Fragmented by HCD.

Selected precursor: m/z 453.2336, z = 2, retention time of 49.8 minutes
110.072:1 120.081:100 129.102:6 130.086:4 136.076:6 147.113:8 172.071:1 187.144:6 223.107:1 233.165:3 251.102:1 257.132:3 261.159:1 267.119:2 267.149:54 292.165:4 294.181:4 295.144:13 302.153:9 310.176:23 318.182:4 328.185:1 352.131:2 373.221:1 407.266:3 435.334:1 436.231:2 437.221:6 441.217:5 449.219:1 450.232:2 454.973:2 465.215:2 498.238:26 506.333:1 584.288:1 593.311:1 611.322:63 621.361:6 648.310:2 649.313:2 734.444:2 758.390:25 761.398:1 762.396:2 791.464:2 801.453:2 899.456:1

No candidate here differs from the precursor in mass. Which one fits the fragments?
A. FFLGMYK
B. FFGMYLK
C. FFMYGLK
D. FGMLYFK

Choice A (FFLGMYK).

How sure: 99%
What each peak is:
m/z 147.113: y1
m/z 310.176: y2
m/z 441.217: y3
m/z 498.238: y4
m/z 611.322: y5
m/z 758.390: y6
m/z 295.144: b2
m/z 129.102: y1-H2O
m/z 130.086: y1-NH3
m/z 292.165: y2-H2O
m/z 267.149: a2
m/z 233.165: int FL-CO
m/z 261.159: int FL
m/z 302.153: int LGM
m/z 318.182: int FLG
m/z 352.131: int GMY
m/z 449.219: int FLGM
m/z 465.215: int LGMY
m/z 120.081: F immonium
m/z 136.076: Y immonium